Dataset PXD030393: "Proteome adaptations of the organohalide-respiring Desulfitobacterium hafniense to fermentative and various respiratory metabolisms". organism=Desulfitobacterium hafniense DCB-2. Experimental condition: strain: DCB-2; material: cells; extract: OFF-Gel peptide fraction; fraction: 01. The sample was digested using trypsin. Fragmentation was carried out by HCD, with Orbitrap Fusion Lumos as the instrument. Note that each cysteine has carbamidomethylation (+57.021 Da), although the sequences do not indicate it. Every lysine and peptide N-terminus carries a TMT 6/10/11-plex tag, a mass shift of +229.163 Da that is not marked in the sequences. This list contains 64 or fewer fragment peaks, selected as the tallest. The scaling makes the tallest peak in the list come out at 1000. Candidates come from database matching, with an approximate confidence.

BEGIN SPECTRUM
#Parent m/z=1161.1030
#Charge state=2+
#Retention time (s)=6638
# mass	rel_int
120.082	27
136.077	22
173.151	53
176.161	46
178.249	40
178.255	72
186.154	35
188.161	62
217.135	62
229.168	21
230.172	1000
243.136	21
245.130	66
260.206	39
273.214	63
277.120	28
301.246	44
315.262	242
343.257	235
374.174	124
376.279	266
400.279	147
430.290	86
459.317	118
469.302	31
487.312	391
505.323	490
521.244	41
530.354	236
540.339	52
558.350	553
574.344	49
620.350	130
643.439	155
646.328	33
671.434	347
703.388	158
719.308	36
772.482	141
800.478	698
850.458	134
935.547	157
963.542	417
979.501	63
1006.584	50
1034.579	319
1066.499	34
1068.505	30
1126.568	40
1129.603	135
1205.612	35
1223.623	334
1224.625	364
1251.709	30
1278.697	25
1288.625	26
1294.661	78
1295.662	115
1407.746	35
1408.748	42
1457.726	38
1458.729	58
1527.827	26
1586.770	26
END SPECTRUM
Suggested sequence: IGSAIEYAPFEFM[+15.9949]DEK, probability 99%
PTMs: oxidation on M13; Monoisotopic mass: 2320.1703 Da; Precursor error: +9.1 ppm; Matched intensity: 89%; Bond coverage: 13 of 15; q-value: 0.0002; Source protein: Extracellular solute-binding protein family 3 (Dhaf_4752, B8FYZ5); Protein's organism: Desulfitobacterium hafniense; Precursor neutral mass: 2320.191 Da
Explained peaks:
y1: 376.279
y2: 505.323
y3: 620.350
b1: 343.257
b2: 400.279
b3: 487.312
b4: 558.350
b5: 671.434
b6: 800.478
b7: 963.542
b8: 1034.579
b10: 1278.697
b11: 1407.746
y4-CH4SO: 703.388
y5-CH4SO: 850.458
y6-CH4SO: 979.501
y7-CH4SO: 1126.568
y8-CH4SO: 1223.623
y9-CH4SO: 1294.661
y10-CH4SO: 1457.726
y11-CH4SO: 1586.770
b3-H2O: 469.302
b4-H2O: 540.339
a1: 315.262
a3: 459.317
a4: 530.354
a5: 643.439
a6: 772.482
a7: 935.547
a8: 1006.584
int. PF-CO: 217.135
int. IE: 243.136
int. PF: 245.130
int. FE: 277.120
int. PFE: 374.174
int. PFEF: 521.244
imm F: 120.082
imm Y: 136.077
whole tag: 230.172
y8-CH4SO iso1: 1224.625
y9-CH4SO iso1: 1295.662
b11 iso1: 1408.748
y10-CH4SO iso1: 1458.729